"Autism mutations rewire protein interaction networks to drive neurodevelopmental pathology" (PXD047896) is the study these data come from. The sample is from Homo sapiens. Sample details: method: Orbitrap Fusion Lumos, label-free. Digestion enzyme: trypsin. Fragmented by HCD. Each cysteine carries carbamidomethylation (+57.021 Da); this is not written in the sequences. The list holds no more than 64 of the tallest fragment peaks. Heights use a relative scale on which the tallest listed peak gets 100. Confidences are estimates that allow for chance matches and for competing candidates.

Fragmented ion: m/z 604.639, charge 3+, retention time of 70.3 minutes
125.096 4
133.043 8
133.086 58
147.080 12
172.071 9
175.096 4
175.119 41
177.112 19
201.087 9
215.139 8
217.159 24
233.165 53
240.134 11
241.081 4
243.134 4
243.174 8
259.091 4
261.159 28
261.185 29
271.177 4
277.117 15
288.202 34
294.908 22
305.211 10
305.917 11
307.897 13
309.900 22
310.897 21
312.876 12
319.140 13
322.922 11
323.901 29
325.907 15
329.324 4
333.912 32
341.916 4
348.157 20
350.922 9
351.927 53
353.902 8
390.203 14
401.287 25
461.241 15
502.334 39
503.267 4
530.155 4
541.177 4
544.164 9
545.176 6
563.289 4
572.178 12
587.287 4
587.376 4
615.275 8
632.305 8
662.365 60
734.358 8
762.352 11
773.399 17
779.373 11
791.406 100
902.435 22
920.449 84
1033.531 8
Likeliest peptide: LFEAFGNIEECTILR [very strong]
Modifications: only the fixed ones; Calculated monoisotopic mass: 1810.8924 Da; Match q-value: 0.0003; Organism: Homo sapiens
Fragment annotation: y1 175.12; y2 288.20; y3 401.29; y4 502.33; y5 662.37; y6 791.41; y7 920.45; y8 1033.53; b2 261.16; b3 390.20; b4 461.24; b7 779.37; y2-NH3 271.18; y6-H2O 773.40; y7-H2O 902.44; b7-NH3 762.35; a2 233.17; internal-GN 172.07; internal-EA 201.09; internal-TI 215.14; internal-EE-H2O 241.08; internal-IE 243.13; internal-EE 259.09; internal-FE 277.12; internal-FGN 319.14; internal-FEA 348.16; C(cam) immonium 133.04